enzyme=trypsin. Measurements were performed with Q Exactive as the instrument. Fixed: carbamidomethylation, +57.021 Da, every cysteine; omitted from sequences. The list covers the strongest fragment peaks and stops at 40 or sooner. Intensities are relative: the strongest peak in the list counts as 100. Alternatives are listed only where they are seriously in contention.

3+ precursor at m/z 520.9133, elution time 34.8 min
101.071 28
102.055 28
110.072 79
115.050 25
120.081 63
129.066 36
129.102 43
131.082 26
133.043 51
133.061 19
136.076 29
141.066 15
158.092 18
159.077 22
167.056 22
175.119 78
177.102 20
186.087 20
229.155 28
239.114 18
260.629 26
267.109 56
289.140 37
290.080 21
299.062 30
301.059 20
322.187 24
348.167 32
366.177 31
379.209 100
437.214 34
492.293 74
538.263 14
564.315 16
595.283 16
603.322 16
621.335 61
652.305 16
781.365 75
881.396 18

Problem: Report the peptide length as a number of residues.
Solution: It contains 14 residues.

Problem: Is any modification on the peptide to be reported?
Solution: Negative.

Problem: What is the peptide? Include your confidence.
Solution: HEVATGGQCELGFR
Chance of being right: 99%

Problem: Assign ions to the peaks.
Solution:
immonium Q 101.07
immonium E 102.06
immonium H 110.07
internal-GG 115.05
immonium F 120.08
internal-TG-CO 131.08
immonium C(cam) 133.04
internal-TG-H2O 141.07
y1-NH3 158.09
internal-TG 159.08
y1 175.12
internal-GQ 186.09
a2 239.11
b5-H2O^2+ 260.63
b2 267.11
b6-H2O^2+ 289.14
internal-CE 290.08
y2 322.19
b3-H2O 348.17
b3 366.18
y3 379.21
b4 437.21
y4 492.29
b5 538.26
b6 595.28
y5-H2O 603.32
y5 621.34
b7 652.31
y6 781.37

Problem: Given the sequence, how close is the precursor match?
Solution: Taking 520.9123 as the calculated m/z, the error equals +1.9 ppm.